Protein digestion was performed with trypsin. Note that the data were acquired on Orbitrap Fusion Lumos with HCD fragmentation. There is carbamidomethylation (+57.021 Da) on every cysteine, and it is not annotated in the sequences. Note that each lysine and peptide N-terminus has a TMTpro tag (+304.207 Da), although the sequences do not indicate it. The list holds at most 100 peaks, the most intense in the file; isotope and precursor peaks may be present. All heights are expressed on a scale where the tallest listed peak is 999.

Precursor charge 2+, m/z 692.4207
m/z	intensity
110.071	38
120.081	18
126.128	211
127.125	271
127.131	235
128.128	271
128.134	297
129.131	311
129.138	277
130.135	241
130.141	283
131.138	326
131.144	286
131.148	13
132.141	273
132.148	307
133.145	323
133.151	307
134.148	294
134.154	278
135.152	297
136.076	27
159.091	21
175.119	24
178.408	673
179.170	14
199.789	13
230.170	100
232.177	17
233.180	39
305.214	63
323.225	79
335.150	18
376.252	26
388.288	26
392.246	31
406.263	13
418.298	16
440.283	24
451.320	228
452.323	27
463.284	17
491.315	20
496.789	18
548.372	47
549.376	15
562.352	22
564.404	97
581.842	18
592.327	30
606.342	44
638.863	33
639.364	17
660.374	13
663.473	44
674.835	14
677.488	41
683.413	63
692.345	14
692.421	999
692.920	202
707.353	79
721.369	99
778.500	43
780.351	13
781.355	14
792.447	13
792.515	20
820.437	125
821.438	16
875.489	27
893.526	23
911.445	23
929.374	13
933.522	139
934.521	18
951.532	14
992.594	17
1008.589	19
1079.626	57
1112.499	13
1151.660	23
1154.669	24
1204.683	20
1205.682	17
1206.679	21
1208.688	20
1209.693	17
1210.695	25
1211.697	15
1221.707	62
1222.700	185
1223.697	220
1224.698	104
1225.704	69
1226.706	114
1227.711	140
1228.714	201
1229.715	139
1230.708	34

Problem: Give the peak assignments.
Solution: y1 +K 451.320 | y2 +L 564.404 | y3 +V 663.473 | y4 +E 792.515 | y6 +SE 1008.589 | b1 +A 376.252 | b2 +S 463.284 | b3 +E 592.327 | b4 +E 721.369 | b5 +V 820.437 | b6 +L 933.522 | a5 792.447 | precursor-H2O²⁺ 683.413 | precursor²⁺ 692.421 | intact tag 305.214 | tag reporter 126.128 | tag reporter 127.125 | tag reporter 127.131 | tag reporter 128.128 | tag reporter 128.134 | tag reporter 129.131 | tag reporter 129.138 | tag reporter 130.135 | tag reporter 130.141 | tag reporter 131.138 | tag reporter 131.144 | tag reporter 131.148 | tag reporter 132.141 | tag reporter 132.148 | tag reporter 133.145 | tag reporter 133.151 | tag reporter 134.148 | tag reporter 134.154 | tag reporter 135.152 | y1 iso1 452.323 | precursor²⁺ iso1 692.920 | b5 iso1 821.438 | b6 iso1 934.521

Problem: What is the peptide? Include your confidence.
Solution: ASEEVLK
Reliability: very strong

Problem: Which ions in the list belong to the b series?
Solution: b1, b2, b3, b4, b5 and b6.

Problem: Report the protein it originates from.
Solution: Nuclear pore complex protein Nup50 (NUP50, Q9UKX7), residues 30 to 36.

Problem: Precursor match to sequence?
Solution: The calculated m/z equals 692.4206; accordingly, the error equals +0.2 ppm.